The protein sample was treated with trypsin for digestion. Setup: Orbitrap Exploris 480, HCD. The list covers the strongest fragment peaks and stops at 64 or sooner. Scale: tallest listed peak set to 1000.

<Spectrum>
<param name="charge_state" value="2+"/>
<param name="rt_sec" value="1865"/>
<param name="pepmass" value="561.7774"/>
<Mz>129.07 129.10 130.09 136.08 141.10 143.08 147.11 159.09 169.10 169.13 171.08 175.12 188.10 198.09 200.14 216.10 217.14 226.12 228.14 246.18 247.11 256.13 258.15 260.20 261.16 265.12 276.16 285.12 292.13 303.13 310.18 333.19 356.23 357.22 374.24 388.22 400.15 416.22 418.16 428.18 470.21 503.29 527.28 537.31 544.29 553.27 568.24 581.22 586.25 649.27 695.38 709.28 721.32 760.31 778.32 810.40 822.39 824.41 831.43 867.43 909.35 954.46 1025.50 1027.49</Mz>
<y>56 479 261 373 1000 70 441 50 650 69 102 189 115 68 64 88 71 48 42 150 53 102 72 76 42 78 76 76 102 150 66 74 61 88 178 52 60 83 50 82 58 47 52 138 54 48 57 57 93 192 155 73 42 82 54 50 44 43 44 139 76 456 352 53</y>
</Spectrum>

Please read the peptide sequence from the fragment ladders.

Neutral mass 1121.540 Da (precursor m/z 561.7774, 2+).

The y-ion series, read from the C-terminus, with a start of 19.018 (water plus a proton):
y1 147.11: +128.09 = K
y2 246.18: +99.07 = V
y3 374.24: +128.06 = Q
y4 537.31: +163.07 = Y
y6 695.38: +158.07 = a gap that may be A + S, or G + T (this step gives no order)
y7 810.40: +115.02 = D
y8 867.43: +57.03 = G
y9 954.46: +87.03 = S
y10 1025.50: +71.04 = A
Intact peptide (MH+) less the final y ion: 97.05 = P

From a start of one proton (1.007), the b ions read from the N-terminal end:
b2 169.10: +168.09 = a gap that may be A + P (this step gives no order)
b3 256.13: +87.03 = S
b5 428.18: +172.05 = a gap that may be D + G (this step gives no order)
b7 586.25: +158.07 = a gap that may be A + S, or G + T (this step gives no order)

Together the steps give PASGD[gap 158.07]YQVK, with each open stretch written as its mass.

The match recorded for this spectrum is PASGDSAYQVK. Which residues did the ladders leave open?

158.07 Da is SA, whose residues add up to 158.069.
The peptide's calculated mass is 1121.535 Da.

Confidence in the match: 99%
Assignments: 129.10 y1-H2O; 130.09 y1-NH3; 136.08 immonium Y; 141.10 a2; 147.11 y1; 169.10 b2; 198.09 ASG-H2O internal; 216.10 ASG internal; 228.14 a3; 246.18 y2; 256.13 b3; 292.13 YQ internal; 356.23 y3-H2O; 357.22 y3-NH3; 374.24 y3; 428.18 b5; 537.31 y4; 553.27 precursor-NH3++; 568.24 b7-H2O; 586.25 b7; 695.38 y6; 810.40 y7; 867.43 y8; 954.46 y9; 1025.50 y10